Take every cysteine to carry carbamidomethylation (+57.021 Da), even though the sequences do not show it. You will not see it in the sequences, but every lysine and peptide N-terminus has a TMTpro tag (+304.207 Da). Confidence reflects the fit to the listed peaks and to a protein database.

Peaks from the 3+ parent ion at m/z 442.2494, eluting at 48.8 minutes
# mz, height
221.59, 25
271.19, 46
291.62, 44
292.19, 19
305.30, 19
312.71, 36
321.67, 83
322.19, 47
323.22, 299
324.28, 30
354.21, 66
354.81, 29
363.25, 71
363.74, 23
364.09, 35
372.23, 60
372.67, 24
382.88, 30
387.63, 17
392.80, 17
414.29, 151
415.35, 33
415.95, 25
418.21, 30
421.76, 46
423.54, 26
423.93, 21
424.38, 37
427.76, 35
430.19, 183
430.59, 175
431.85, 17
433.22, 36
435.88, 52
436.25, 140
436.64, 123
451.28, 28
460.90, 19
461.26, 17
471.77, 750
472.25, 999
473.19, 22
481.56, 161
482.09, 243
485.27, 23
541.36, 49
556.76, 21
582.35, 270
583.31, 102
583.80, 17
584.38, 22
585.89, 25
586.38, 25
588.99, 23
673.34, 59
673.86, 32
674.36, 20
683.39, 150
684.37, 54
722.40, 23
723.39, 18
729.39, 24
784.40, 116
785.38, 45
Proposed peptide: HVTTPYFR
Confidence: high
PTMs: only the fixed ones; Molecular formula: C56[13C]7H94N14[15N]2O15; Calculated mass: 1323.7260 Da; Matched intensity: 23%; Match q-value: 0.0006; Precursor neutral mass: 1323.726 Da
Explained peaks: b3^2+ = 321.67 | y2 = 322.19 | b4^2+ = 372.23 | a1 = 414.29 | precursor-18^3+ = 436.25 | y3 = 485.27 | b2 = 541.36 | y4 = 582.35 | y4 M+1 = 583.31 | y5 = 683.39 | y5 M+1 = 684.37 | y6 = 784.40 | y6 M+1 = 785.38

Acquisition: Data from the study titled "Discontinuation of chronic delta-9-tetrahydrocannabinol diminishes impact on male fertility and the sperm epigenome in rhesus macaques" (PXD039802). The sample material stems from Macaca mulatta. Seminal fluid proteins digested on S-Trap micro with trypsin, labelled with TMTpro 18-plex in two plexes with pooled references; 2D reversed-phase fractionation (20 fractions), 140-min LC, Orbitrap Fusion SPS-MS3. Sample details: run type: fraction series; material: seminal fluid; mixed conditions: pre-THC, moderate THC, heavy THC and post-discontinuation samples plus pooled reference. Proteins were subjected to digestion with trypsin. The instrument was Orbitrap Fusion. Fragment m/z values are accurate only to about 0.5.